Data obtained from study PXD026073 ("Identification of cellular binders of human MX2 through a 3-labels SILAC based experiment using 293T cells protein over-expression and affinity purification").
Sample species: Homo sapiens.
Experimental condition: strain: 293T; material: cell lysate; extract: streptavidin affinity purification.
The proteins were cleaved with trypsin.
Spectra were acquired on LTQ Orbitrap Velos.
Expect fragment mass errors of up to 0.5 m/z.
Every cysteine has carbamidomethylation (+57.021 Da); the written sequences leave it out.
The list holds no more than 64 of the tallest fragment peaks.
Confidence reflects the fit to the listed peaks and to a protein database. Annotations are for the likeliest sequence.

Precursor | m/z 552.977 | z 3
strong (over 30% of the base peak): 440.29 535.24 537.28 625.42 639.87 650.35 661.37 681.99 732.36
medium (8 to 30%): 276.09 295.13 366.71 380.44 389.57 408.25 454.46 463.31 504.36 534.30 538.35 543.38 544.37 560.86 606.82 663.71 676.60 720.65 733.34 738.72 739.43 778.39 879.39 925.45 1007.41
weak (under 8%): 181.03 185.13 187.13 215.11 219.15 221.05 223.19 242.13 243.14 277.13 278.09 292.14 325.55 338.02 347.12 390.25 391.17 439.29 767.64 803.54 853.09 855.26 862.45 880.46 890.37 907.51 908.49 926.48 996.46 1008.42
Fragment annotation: 181.03 y1, 278.09 y2-17, 295.13 y2, 366.71 b7(2+), 390.25 y3-18, 408.25 y3, 440.29 b8(2+), 454.46 y7-18(2+), 463.31 y7(2+), 504.36 b9(2+), 537.28 y4, 538.35 y4 isotope, 560.86 b10(2+), 625.42 b11(2+), 650.35 y5, 661.37 b6, 681.99 b12(2+), 732.36 b7, 733.34 b7 isotope, 738.72 b13(2+), 778.39 y6, 879.39 b8, 880.46 b8 isotope, 908.49 y7-17, 925.45 y7, 926.48 y7 isotope, 996.46 y8, 1007.41 b9, 1008.42 b9 isotope
Plausible peptides:
- HLEPALAFQLELNR(+6.02) [secure]
Molecular formula: C69[13C]6H119N21O21 | Explained intensity: 65%